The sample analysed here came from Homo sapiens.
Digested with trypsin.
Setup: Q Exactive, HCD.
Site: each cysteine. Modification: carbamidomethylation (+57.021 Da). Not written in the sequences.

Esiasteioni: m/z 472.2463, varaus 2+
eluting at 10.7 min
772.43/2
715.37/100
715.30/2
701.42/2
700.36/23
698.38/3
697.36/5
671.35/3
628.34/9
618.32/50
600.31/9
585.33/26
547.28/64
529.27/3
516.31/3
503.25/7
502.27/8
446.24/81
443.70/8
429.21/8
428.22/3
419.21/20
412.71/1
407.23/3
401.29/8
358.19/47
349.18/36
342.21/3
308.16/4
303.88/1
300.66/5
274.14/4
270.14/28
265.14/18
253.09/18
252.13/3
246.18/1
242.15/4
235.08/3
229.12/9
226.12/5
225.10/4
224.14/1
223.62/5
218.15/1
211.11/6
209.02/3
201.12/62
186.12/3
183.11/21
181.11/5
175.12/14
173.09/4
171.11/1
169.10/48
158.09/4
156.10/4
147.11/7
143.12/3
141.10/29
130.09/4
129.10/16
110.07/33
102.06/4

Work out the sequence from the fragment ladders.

In neutral form, the 2+ precursor at m/z 472.2463 has a mass of 942.478 Da.

y ladder (C-terminus first), start = water + proton (19.018):
y1 175.12: +156.10 = R
y3 349.18: +174.06 = perhaps S + S
y4 446.24: +97.06 = P
y5 547.28: +101.04 = T
y6 618.32: +71.04 = A
y7 715.37: +97.05 = P
What remains between the final y ion and the whole peptide (MH+)? 228.12 = a gap that may be D + L/I, or E + V (this step gives no order)

These singly charged ions give only part of the sequence: <gap 228.12>PATP<gap 174.06>R.

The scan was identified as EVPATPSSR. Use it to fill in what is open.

EV weighs 228.111, for the gap of 228.12.
SS weighs 174.064, for the gap of 174.06.
Peptide mass: 942.477 Da (calculated).

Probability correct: 99%
Peaks accounted for:
a(1): 102.06
int PA-CO: 141.10
y(1)-NH3: 158.09
int PA: 169.10
int AT: 173.09
y(1): 175.12
a(2): 201.12
b(2)-H2O: 211.11
y(4)(2+): 223.62
b(2): 229.12
int PAT-H2O: 252.13
y(5)-H2O(2+): 265.14
int PAT: 270.14
y(5)(2+): 274.14
y(6)-H2O(2+): 300.66
b(3)-H2O: 308.16
y(3): 349.18
y(7)(2+): 358.19
y(4)-H2O: 428.22
y(4)-NH3: 429.21
y(4): 446.24
y(5)-H2O: 529.27
y(5): 547.28
y(6)-H2O: 600.31
y(6): 618.32
y(7)-H2O: 697.36
y(7): 715.37